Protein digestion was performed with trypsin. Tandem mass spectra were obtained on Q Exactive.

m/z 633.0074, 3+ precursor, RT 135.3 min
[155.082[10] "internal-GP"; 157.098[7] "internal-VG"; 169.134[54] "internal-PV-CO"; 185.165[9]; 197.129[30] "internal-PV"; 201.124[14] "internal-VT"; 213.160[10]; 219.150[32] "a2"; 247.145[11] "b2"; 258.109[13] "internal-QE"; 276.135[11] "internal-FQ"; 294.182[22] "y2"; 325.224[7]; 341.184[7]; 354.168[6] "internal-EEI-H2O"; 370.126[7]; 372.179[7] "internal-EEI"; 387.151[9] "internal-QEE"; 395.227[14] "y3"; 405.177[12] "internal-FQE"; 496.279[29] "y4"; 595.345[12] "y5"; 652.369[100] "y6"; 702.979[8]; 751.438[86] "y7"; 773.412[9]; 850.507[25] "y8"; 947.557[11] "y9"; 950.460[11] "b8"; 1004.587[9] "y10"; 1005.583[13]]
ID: VFQEEIFGPVVGVTTFK (confidence 99%)
Modified residues: none
Elemental formula: C91H137N19O25
Calculated mass: 1896.0033 Da
Precursor mass error: -1.5 ppm
Matched intensity: 88%
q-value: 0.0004